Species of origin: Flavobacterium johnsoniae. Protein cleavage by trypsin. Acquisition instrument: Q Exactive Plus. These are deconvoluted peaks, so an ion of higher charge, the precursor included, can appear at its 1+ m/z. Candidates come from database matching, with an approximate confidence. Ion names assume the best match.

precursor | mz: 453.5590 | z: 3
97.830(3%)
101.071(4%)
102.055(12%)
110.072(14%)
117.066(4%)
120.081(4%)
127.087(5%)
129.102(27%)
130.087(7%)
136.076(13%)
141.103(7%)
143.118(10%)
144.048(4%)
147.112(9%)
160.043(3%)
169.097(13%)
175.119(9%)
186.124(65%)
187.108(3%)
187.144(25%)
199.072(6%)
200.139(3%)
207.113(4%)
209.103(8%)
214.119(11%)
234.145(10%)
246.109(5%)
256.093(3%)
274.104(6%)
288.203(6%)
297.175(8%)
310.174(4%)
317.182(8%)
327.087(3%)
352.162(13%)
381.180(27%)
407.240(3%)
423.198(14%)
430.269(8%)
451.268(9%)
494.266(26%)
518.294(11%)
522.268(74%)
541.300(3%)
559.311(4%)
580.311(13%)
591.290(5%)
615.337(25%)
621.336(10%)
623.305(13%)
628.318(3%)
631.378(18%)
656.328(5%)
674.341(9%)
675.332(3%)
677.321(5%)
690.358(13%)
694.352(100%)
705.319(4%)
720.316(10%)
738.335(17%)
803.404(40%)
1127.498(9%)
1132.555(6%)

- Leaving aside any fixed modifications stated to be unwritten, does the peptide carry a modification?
  Yes, this peptide carries formylation on S7 and oxidation on M10.

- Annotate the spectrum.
  147.112 y1 +K, 234.145 y2 +S, 381.180 y3 +M(+15.99), 494.266 y4 +I, 623.305 y5 +E, 738.335 y6 +S(+27.99), 407.240 b4, 522.268 b5 +D, 621.336 b6 +V, 129.102 y1-H2O, 130.087 y1-NH3, 317.182 y3-CH4SO, 430.269 y4-CH4SO, 559.311 y5-CH4SO, 720.316 y6-H2O, 143.118 a2, 352.162 internal-HVD, 423.198 internal-AHVD, 102.055 E immonium, 110.072 H immonium

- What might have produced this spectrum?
    VAHVDVS(+27.99)EIM(+15.99)SK, probability 90%

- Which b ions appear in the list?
  b4, b5 and b6.

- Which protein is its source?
  Periplasmic chaperone for outer membrane proteins Skp (SAMN05444388_101224, A0A1M5G2K7), residues 28 to 39; it is shared, with other genes numbering 1.

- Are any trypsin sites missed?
  Missed sites: 0.